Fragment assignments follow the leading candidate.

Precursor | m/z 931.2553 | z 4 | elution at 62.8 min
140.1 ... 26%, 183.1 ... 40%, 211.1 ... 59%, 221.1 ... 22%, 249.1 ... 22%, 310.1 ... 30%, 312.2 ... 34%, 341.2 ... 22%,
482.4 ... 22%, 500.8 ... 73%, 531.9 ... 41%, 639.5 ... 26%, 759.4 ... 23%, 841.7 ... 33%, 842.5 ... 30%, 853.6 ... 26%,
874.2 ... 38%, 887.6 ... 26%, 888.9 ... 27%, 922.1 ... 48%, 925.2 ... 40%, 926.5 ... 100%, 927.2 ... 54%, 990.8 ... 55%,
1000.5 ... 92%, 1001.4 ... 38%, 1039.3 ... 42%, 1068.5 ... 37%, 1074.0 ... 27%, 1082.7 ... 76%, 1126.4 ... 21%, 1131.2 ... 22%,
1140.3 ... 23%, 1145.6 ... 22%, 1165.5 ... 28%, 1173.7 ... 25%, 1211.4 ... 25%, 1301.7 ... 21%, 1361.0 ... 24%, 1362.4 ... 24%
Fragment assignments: 1000.5 (y9), 500.8 (y9++), 1173.7 (y23++), 1165.5 (y36+++), 639.5 (b7), 482.4 (b11++), 531.9 (b12++ +V), 990.8 (b21++), 1039.3 (b22++ +P), 1082.7 (b23++ +S), 1131.2 (b24++ +P), 874.2 (b28+++), 1361.0 (b29++ +T), 211.1 (b2-NH3), 925.2 (b20-H2O++), 1301.7 (b28-H2O++), 1074.0 (b23-NH3++ or b23-H2O++), 1145.6 (y22++ or b36+++), 926.5 (precursor-H2O++++), 1001.4 (y9 isotope)
Candidate sequences:
- RASAGPVPGAVVIAEGLHPSLPSPTGNSTPLGTSKEIR with an M+1 precursor (leaning)
- RASAGPVPGAVVIAEGLHPSLPSPTGN[Deamidated]STPLGTSKEIR (doubtful)
The 1 Da shift has two readings: isotope or deamidation.
Species: Mus musculus
Observed mass: 3720.992 Da (M+1 peak)

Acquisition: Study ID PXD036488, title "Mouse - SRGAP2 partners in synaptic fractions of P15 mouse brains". The sample is from Mus musculus. For digestion, trypsin was used. The measurements used Orbitrap Fusion as the mass spectrometer and HCD for fragmentation. Fragment masses are of low resolution, good to about 0.5 m/z.